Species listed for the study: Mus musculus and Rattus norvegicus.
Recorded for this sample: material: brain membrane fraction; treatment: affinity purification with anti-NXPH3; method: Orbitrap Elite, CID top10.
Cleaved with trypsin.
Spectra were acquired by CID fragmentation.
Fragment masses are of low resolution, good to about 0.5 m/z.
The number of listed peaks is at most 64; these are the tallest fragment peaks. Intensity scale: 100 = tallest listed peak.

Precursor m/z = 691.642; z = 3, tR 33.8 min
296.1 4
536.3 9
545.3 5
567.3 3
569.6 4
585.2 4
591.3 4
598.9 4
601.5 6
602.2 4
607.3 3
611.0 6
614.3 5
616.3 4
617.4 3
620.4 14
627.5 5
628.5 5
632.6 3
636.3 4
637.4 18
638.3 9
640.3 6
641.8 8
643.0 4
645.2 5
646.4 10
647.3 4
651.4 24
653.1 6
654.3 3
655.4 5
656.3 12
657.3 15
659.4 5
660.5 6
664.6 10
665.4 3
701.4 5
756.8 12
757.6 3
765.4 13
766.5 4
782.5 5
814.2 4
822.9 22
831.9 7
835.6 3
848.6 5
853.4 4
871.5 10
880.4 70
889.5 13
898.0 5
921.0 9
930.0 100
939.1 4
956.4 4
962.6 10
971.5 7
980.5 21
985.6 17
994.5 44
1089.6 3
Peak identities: no ion series assigned
Ranked matches: no confident match
Measured neutral mass: 2071.904 Da